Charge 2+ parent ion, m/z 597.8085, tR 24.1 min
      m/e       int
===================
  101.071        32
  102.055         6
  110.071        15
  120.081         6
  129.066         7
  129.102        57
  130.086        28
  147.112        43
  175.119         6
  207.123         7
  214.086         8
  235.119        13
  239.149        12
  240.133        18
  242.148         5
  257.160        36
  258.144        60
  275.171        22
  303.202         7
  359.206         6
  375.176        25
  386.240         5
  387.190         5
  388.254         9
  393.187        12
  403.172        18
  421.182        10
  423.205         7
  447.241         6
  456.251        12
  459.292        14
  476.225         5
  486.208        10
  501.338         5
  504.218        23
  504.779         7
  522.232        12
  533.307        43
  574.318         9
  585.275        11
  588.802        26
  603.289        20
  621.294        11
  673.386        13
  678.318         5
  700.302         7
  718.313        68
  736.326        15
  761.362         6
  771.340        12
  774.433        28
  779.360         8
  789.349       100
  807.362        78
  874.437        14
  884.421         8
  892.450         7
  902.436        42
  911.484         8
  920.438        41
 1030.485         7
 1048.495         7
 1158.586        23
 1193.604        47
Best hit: EGPHTVDAIQK
Certainty: secure, 99%
Formula: C51H83N15O18; Source protein: Dystrophin (Dmd, P11531); Measured neutral mass: 1193.602 Da; Stretches of unproven order: E1-G2
Ion assignments: 101.071 (immonium Q), 102.055 (a1), 110.071 (immonium H), 129.102 (y1-H2O), 130.086 (y1-NH3), 147.112 (y1), 207.123 (PH-CO internal), 235.119 (PH internal), 242.148 (IQ internal), 257.160 (y2-H2O), 258.144 (y2-NH3), 275.171 (y2), 388.254 (y3), 393.187 (a4), 403.172 (b4-H2O), 421.182 (b4), 447.241 (y8-H2O++), 456.251 (y8++), 459.292 (y4), 504.218 (b5-H2O), 504.779 (y9++), 522.232 (b5), 574.318 (y5), 588.802 (parent-H2O++), 603.289 (b6-H2O), 621.294 (b6), 673.386 (y6), 718.313 (b7-H2O), 736.326 (b7), 774.433 (y7), 789.349 (b8-H2O), 807.362 (b8), 892.450 (a9), 902.436 (b9-H2O), 911.484 (y8), 920.438 (b9), 1030.485 (b10-H2O), 1048.495 (b10)

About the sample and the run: Organism(s): Mus musculus. The digest was prepared with trypsin. The spectra were recorded on Q Exactive.